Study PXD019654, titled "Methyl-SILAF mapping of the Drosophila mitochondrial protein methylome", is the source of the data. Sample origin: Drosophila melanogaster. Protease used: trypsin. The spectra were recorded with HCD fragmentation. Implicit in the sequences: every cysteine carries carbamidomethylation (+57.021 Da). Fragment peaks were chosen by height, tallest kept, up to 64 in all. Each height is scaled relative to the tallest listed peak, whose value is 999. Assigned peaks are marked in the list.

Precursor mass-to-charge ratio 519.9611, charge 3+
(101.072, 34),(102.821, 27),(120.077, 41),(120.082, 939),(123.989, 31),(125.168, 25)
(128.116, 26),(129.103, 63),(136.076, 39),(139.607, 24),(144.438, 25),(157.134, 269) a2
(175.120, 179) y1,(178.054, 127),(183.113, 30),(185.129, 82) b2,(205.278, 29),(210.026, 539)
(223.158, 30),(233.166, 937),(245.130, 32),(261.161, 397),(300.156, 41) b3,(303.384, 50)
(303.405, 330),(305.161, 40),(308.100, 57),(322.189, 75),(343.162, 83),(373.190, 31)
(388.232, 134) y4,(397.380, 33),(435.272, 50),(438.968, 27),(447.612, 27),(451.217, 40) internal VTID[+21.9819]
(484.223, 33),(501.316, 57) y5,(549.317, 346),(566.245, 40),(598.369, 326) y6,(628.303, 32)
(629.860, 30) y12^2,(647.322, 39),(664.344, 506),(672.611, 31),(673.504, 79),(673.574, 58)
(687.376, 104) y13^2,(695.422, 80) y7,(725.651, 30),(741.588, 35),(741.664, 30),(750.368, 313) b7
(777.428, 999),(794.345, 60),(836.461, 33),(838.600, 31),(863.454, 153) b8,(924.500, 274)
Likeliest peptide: ALDVTIDLPPLGGVR, carrying a sodium ion in place of a proton (+21.982 Da) at an undetermined site, 90%
Taxon: Drosophila melanogaster
Observed mass: 1556.861 Da